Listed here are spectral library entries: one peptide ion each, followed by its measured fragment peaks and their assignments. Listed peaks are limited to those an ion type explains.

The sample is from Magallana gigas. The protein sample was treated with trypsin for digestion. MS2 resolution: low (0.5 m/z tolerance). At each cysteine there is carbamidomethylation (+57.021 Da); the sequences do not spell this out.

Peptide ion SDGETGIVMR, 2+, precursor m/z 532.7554
-----
203.11 4 b2
306.29 6 y2
389.27 7 b4
405.33 16 y3
490.26 6 b5
500.43 55 y4-H2O
501.42 4 y4-H2O isotope
518.36 7 y4
523.54 100 parent-H2O^2
575.37 18 y5
642.29 7 b7-H2O
660.39 11 b7
676.40 24 y6
741.42 3 b8-H2O
759.41 4 b8
845.40 81 y8-NH3
846.38 35 y8-NH3 isotope
862.48 14 y8
-----
Estimated probability: 99%

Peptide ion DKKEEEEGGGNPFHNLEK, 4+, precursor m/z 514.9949
-----
227.08 12 b2-NH3
442.83 37 y7^2
444.86 16 b7^2
501.35 21 b4
578.38 19 b11-H2O^2
585.41 92 y11^2
587.42 100 b11^2
594.82 20 b16^3
605.48 34 y16^3
635.86 12 b12^2
640.37 59 y5
641.38 29 y5 isotope
650.00 25 y12^2
-----
Estimated probability: 99%

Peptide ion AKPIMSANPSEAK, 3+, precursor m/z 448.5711
-----
129.17 8 y1-H2O
200.23 18 b2 or y2-H2O
266.39 35 y5^2
323.43 27 y6^2
407.49 51 b8^2
515.29 9 y10-H2O^2
531.26 100 y5
532.34 33 y5 isotope
541.29 13 b5
572.56 69 y11^2
599.69 17 b12^2
645.33 34 y6
646.35 13 y6 isotope
699.41 13 b7
813.44 10 b8
-----
Estimated probability: 99%

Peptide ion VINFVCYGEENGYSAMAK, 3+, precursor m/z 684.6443
-----
474.37 33 b4
507.29 58 y5
573.33 100 b5
574.38 38 b5 isotope
578.89 49 y11^2
660.54 80 y12^2
670.32 58 y6
671.41 27 y6 isotope
727.37 55 y7
740.22 58 y13^2
841.40 53 y8
842.47 20 y8 isotope
852.62 25 b15^2
863.54 19 y15^2
879.44 19 b7-NH3
896.46 48 b7
897.55 36 b7 isotope
920.59 69 y16^2
-----
Estimated probability: 99%

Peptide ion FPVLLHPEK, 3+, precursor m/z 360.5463
-----
120.10 14 imm. F
147.17 2 y1
217.18 7 a2
229.19 11 b4^2
245.25 7 b2
311.77 47 y8^3
326.27 3 b3-H2O
368.96 3 y6^2
373.34 8 y3
418.45 40 y7^2
466.96 100 y8^2
570.43 2 b5
606.36 24 y5-NH3
607.34 9 y5-NH3 isotope
623.39 4 y5
736.49 5 y6
737.46 2 y6 isotope
-----
Estimated probability: 99%